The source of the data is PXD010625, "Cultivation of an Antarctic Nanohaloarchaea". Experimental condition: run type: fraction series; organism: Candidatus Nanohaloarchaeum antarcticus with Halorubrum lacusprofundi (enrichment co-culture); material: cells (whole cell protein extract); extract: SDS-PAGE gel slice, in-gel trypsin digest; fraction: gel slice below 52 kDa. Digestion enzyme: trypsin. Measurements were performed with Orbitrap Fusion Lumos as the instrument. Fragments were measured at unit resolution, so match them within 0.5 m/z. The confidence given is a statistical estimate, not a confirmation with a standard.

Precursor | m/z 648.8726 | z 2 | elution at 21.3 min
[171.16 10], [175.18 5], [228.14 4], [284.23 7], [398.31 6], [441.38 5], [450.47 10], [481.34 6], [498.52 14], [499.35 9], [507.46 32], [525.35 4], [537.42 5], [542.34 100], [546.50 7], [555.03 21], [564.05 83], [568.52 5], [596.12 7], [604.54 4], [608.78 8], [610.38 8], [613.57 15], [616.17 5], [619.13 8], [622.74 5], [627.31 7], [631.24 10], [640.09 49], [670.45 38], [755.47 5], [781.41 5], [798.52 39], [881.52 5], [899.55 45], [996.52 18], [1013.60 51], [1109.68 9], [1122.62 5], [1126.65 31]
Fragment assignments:
- 171.16: b2+
- 175.18: y1+
- 284.23: b3+
- 398.31: b4+
- 441.38: y8-H2O++
- 450.47: y8++
- 481.34: b5-H2O+
- 498.52: y9-H2O++
- 499.35: b5+
- 507.46: y9++
- 525.35: y5-NH3+
- 542.34: y5+
- 555.03: y10-H2O++
- 564.05: y10++
- 604.54: y11-H2O++
- 610.38: b6-NH3+
- 613.57: y11++
- 627.31: b6+
- 640.09: parent-H2O++
- 670.45: y6+
- 755.47: b7+
- 781.41: y7-NH3+
- 798.52: y7+
- 881.52: y8-H2O+
- 899.55: y8+
- 996.52: y9-NH3+
- 1013.60: y9+
- 1109.68: y10-NH3+
- 1122.62: b11+
- 1126.65: y10+
Matches:
* AVLNTQKPAAQR - 99%
Modified residues: none | Molecular formula: C55H97N19O17 | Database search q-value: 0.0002